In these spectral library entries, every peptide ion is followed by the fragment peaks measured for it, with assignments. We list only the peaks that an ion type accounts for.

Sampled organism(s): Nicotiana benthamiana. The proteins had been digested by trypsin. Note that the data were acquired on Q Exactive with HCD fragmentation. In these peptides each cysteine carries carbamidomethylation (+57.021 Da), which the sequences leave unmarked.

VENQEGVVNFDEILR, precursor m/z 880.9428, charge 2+
175.118(0.15) y1
201.123(0.18) a2
229.118(0.33) b2
243.108(0.23) int NQ
372.152(0.19) int ENQ
583.236(0.13) b5-NH3
792.429(0.21) y6
906.469(0.47) y7
1005.531(0.94) y8
1104.600(0.14) y9
1161.624(1.00) y10
1272.666(0.16) y11-H2O
1290.676(0.49) y11
1532.758(0.17) y13
Probability: 99%

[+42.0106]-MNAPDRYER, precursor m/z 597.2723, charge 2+
158.092(0.23) y1-NH3
174.058(0.37) b1
175.119(0.93) y1
186.087(0.09) int NA
288.101(0.77) b2
312.166(0.95) y4^2
359.137(0.16) b3
409.692(0.24) y6-NH3^2
418.205(0.14) y6^2
453.725(0.16) y7^2
467.225(0.12) y3
502.231(0.10) y8-NH3^2
510.747(0.11) y8^2
588.266(0.24) parent-H2O^2
588.764(0.26) parent-NH3^2
606.297(0.09) y4-NH3
721.323(0.15) y5-NH3
818.378(1.00) y6-NH3
889.412(0.18) y7-NH3
991.425(0.26) a8
1003.455(0.21) y8-NH3
1019.426(0.52) b8
Probability: 99%

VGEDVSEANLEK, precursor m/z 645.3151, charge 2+
157.096(0.37) b2
286.138(0.19) b3
302.098(0.21) int GED
401.168(0.26) b4
574.321(0.26) y5
703.365(0.20) y6
790.395(1.00) y7
889.464(0.22) y8
1004.490(0.41) y9
1133.538(0.11) y10
1190.558(0.42) y11
Probability: 99%

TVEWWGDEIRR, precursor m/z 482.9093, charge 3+
159.091(0.20) immonium W
173.128(1.00) a2
175.119(0.21) y1
201.123(0.26) b2
229.118(0.03) int VE
287.176(0.09) y4^2
288.133(0.08) int EW-CO
298.118(0.05) int EW-H2O
316.129(0.05) int EW
373.201(0.09) y6^2
466.240(0.22) y7^2
556.318(0.03) y4-NH3
559.277(0.38) y8^2
573.345(0.06) y4
614.794(0.22) y9-H2O^2
623.800(0.73) y9^2
673.331(0.06) y10^2
728.370(0.11) y6-NH3
745.396(0.04) y6
914.449(0.07) y7-NH3
Probability: 99%

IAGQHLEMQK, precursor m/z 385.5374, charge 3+
157.133(0.71) a2
185.128(0.44) b2
257.159(0.31) y2-H2O
258.144(0.53) y2-NH3
393.200(0.53) y6^2
394.184(0.24) int AGQH
406.213(0.28) y3
485.741(0.26) y8^2
507.266(0.44) b5
521.260(1.00) y9^2
535.256(0.29) y4
648.336(0.61) y5
768.361(0.21) y6-NH3
785.394(0.67) y6
Probability: 99%